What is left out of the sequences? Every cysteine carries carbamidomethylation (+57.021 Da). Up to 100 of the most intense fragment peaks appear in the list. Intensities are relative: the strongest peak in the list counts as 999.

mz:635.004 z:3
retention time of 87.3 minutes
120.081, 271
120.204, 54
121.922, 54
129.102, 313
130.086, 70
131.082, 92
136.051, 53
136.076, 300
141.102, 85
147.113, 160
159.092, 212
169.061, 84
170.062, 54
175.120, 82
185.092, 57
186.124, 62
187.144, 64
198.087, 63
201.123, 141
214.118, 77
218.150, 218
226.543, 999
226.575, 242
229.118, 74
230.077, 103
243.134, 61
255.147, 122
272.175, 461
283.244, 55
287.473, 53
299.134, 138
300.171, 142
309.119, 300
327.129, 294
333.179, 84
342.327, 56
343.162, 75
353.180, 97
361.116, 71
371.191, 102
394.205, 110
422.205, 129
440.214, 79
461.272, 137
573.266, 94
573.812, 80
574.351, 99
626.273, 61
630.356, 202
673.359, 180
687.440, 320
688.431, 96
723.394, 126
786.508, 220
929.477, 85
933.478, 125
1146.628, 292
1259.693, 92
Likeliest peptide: EGGTLWIDNMVILKDAK, probability 99%
Elemental formula: C85H139N21O26S
Explained intensity: 39%
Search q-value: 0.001
From protein: Spermidine/putrescine ABC transporter substrate-binding protein (CBS1_06005, A0AAE5XCF3)
Protein positions: 241-257
Organism: Fervidobacterium changbaicum
Neutral mass: 1901.990 Da
Order not shown by the fragments: E1-L5, D8-M10
Peak assignments:
687.440 → y6
129.102 → y1-H2O
327.129 → b4-H2O
1146.628 → y10
786.508 → y7
218.150 → y2
159.092 → imm(W)
630.356 → y11 2+
147.113 → y1
201.123 → y2-NH3
461.272 → y4
723.394 → y12 2+
574.351 → y5
1259.693 → y11
333.179 → y3
169.061 → b2-H2O
573.812 → y10 2+
440.214 → b5-H2O
343.162 → int IDN
361.116 → int DNM
130.086 → y1-NH3

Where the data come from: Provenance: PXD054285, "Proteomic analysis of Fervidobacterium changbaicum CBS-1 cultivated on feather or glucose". Taxon: Fervidobacterium changbaicum. Recorded for this sample: strain: CBS-1; genome: CP026721. Cleaved with trypsin. The instrument was Orbitrap Exploris 480.